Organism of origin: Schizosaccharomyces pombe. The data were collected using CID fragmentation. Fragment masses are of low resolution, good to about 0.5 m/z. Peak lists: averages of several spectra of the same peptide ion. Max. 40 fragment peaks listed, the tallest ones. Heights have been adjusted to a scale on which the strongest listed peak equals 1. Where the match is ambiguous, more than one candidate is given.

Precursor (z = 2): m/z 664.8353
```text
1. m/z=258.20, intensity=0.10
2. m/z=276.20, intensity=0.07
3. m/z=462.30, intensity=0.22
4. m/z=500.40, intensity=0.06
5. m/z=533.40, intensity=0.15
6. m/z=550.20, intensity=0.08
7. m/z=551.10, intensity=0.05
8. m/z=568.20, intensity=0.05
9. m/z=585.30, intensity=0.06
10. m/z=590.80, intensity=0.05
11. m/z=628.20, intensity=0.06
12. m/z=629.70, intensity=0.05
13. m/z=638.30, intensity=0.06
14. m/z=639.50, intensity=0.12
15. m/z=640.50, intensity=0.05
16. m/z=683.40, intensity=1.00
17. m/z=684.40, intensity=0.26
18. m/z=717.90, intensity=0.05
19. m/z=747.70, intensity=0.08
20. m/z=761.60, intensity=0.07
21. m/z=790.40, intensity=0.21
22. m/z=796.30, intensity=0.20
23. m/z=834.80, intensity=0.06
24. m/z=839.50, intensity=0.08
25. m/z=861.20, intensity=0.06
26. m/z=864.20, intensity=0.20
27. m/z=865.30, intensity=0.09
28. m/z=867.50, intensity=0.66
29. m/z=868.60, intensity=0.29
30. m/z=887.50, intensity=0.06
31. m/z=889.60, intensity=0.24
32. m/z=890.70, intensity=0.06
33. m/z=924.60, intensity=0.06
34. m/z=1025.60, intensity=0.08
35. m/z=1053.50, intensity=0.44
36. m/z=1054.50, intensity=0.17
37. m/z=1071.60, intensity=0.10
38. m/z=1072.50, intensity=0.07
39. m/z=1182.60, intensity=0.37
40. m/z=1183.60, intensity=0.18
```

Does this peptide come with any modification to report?
Negative.

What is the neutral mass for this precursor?
Using (m/z − 1.00728) × 2, the mass is 1327.656 Da.

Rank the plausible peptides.
TRFYDLAWEK, probability 0.99

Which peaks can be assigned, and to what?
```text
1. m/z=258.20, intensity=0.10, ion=b2+
2. m/z=276.20, intensity=0.07, ion=y2+
3. m/z=462.30, intensity=0.22, ion=y3+
4. m/z=500.40, intensity=0.06, ion=none
5. m/z=533.40, intensity=0.15, ion=y4+
6. m/z=550.20, intensity=0.08, ion=b4-H2O+
7. m/z=551.10, intensity=0.05, ion=none
8. m/z=568.20, intensity=0.05, ion=b4+
9. m/z=585.30, intensity=0.06, ion=none
10. m/z=590.80, intensity=0.05, ion=none
11. m/z=628.20, intensity=0.06, ion=none
12. m/z=629.70, intensity=0.05, ion=none
13. m/z=638.30, intensity=0.06, ion=none
14. m/z=639.50, intensity=0.12, ion=none
15. m/z=640.50, intensity=0.05, ion=none
16. m/z=683.40, intensity=1.00, ion=b5+
17. m/z=684.40, intensity=0.26, ion=b5+ iso1
18. m/z=717.90, intensity=0.05, ion=none
19. m/z=747.70, intensity=0.08, ion=none
20. m/z=761.60, intensity=0.07, ion=none
21. m/z=790.40, intensity=0.21, ion=none
22. m/z=796.30, intensity=0.20, ion=none
23. m/z=834.80, intensity=0.06, ion=none
24. m/z=839.50, intensity=0.08, ion=a7+
25. m/z=861.20, intensity=0.06, ion=none
26. m/z=864.20, intensity=0.20, ion=none
27. m/z=865.30, intensity=0.09, ion=none
28. m/z=867.50, intensity=0.66, ion=b7+
29. m/z=868.60, intensity=0.29, ion=b7+ iso1
30. m/z=887.50, intensity=0.06, ion=none
31. m/z=889.60, intensity=0.24, ion=none
32. m/z=890.70, intensity=0.06, ion=none
33. m/z=924.60, intensity=0.06, ion=y7+
34. m/z=1025.60, intensity=0.08, ion=a8+
35. m/z=1053.50, intensity=0.44, ion=b8+
36. m/z=1054.50, intensity=0.17, ion=none
37. m/z=1071.60, intensity=0.10, ion=y8+
38. m/z=1072.50, intensity=0.07, ion=y8+ iso1
39. m/z=1182.60, intensity=0.37, ion=b9+
40. m/z=1183.60, intensity=0.18, ion=b9+ iso1
```

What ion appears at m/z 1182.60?
m/z: 1182.60 | Ion: b9+ | Description: the first 9 residues (TRFYDLAWE), charge 1+